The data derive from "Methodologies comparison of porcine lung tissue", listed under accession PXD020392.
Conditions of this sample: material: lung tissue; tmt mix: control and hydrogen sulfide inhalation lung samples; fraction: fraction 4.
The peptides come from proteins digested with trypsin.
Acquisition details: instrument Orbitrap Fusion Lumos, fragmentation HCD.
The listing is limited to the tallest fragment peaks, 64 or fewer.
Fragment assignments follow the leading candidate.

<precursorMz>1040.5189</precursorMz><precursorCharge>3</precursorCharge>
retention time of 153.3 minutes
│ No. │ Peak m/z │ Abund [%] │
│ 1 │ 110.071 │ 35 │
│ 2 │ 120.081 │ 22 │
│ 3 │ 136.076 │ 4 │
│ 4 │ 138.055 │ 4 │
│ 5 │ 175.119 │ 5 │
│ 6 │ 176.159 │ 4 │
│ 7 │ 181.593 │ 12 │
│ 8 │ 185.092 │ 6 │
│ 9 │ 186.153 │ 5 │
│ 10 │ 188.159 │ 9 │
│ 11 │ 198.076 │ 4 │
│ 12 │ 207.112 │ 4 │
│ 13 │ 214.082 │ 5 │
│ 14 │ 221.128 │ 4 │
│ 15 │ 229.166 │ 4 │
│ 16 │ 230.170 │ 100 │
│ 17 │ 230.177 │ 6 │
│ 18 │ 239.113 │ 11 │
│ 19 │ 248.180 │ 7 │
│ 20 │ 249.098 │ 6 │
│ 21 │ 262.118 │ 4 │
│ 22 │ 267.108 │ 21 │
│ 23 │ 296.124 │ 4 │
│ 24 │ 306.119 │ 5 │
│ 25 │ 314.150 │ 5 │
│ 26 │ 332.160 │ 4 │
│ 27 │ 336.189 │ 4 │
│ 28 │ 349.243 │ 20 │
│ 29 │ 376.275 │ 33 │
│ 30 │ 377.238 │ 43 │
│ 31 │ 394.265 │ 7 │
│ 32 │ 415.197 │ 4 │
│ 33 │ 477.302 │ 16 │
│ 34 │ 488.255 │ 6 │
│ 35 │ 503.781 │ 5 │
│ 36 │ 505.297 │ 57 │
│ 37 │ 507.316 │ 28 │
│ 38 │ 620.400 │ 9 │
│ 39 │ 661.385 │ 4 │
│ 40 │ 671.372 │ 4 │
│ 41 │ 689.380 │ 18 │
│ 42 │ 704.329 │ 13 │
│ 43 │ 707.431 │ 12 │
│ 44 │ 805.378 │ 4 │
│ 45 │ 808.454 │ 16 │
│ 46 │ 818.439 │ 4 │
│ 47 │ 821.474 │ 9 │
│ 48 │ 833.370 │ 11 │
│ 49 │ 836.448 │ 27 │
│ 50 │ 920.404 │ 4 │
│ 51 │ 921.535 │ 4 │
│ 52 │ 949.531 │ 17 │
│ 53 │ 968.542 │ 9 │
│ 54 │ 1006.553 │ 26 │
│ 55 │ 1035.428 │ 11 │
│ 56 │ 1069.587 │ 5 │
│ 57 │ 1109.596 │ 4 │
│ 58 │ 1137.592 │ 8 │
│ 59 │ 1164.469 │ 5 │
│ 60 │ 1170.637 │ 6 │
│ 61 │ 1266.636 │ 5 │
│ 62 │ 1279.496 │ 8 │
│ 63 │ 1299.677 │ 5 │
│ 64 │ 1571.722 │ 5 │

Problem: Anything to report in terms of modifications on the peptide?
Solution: Yes. Modification(s): a TMT 6/10/11-plex tag on the N-terminus, carbamidomethylation on C11 and a TMT 6/10/11-plex tag on K23.

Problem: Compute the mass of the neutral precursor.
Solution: In daltons, 3118.535, from (m/z − 1.00728) × 3.

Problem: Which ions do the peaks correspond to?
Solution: 376.28 is y1, 507.32 is y2, 620.40 is y3, 707.43 is y4, 821.47 is y5, 968.54 is y6, 1069.59 is y7, 1170.64 is y8, 1299.68 is y9, 377.24 is b1, 505.30 is b2, 689.38 is b4, 836.45 is b5, 949.53 is b6, 1006.55 is b7, 1137.59 is b8, 1266.64 is b9, 671.37 is b4-18, 818.44 is b5-18, 349.24 is a1, 477.30 is a2, 661.39 is a4, 808.45 is a5, 921.54 is a6, 1109.60 is a8, 185.09 is internal PS, 239.11 is internal HE-28, 249.10 is internal HE-18, 262.12 is internal FN, 267.11 is internal HE, 314.15 is internal PSF-18, 332.16 is internal PSF, 110.07 is Imm-H, 120.08 is Imm-F, 230.17 is intact tag

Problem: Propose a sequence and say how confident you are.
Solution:
* (tmt)-FQPSFLGMESC(cam)GIHETTFNSIMK(tmt): almost certain, 99%

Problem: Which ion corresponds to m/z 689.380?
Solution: That's b4 at m/z 689.380, in other words the first 4 residues (FQPS), charge 1+.

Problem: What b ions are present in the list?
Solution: b1, b2, b4, b5, b6, b7, b8 and b9.

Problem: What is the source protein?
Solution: Actin, cytoplasmic 1 (ACTB, Q6QAQ1), residues 262 to 284; it is shared, with other genes numbering 10.

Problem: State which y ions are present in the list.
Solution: y1, y2, y3, y4, y5, y6, y7, y8 and y9.